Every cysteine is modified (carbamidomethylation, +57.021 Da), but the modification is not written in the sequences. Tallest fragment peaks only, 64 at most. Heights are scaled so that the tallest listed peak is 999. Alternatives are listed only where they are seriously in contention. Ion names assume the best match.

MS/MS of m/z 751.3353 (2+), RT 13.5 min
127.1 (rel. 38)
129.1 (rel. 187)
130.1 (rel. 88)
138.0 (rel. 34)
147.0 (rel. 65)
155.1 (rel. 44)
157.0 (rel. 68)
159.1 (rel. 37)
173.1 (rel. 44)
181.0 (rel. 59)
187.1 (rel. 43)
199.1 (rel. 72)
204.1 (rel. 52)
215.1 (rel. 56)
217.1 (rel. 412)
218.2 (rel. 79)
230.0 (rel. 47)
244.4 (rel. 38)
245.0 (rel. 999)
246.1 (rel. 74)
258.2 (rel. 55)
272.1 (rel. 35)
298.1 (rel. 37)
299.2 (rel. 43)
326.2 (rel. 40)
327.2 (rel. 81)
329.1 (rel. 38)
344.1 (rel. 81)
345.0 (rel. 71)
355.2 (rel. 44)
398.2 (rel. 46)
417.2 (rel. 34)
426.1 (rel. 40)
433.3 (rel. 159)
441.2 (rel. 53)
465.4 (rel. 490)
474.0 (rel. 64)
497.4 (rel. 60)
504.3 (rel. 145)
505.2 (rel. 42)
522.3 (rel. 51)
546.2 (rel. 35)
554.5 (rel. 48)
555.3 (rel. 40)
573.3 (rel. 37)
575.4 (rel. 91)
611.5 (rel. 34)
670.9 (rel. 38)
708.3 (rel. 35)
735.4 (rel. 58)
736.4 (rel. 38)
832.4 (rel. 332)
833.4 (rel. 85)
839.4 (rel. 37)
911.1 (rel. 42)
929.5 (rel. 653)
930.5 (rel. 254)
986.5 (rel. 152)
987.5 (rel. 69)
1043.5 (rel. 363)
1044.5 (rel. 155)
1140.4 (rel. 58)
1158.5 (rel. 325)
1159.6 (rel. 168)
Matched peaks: [(129.1, "y1-H2O"), (147.0, "y1"), (217.1, "a2"), (218.2, "y2"), (245.0, "b2"), (326.2, "b3-H2O"), (327.2, "b3-NH3"), (344.1, "b3"), (433.3, "y5"), (441.2, "b4-H2O"), (465.4, "y10++"), (504.3, "y6"), (505.2, "y6 M+1"), (522.3, "y12++"), (573.3, "b6"), (575.4, "y7"), (735.4, "y8"), (832.4, "y9"), (833.4, "y9 M+1"), (929.5, "y10"), (930.5, "y10 M+1"), (986.5, "y11"), (987.5, "y11 M+1"), (1043.5, "y12"), (1044.5, "y12 M+1"), (1140.4, "y13-H2O"), (1158.5, "y13"), (1159.6, "y13 M+1")]
Plausible peptides: {"DEVDGGPPCAAGGTAK": "99%"}
Error: +3.0 ppm | Intensity explained: 77% | Backbone bonds with an ion: 12 of 15 | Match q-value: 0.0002 | Source protein: Cell cycle control protein (TMEM30A, A0A8D1F655) | Protein's organism: Sus scrofa | Precursor neutral mass: 1500.656 Da

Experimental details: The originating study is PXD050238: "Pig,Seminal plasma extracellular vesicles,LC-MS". Species of origin: Sus scrofa domesticus. Recorded for this sample: strain: Yorkshire; material: seminal plasma extracellular vesicles; extract: ultracentrifugation-isolated vesicles, urea lysis, FASP trypsin digest. Digestion enzyme: trypsin. The instrument in this experiment was Orbitrap Fusion; ions were fragmented by HCD. Fragment tolerance: 0.5 m/z.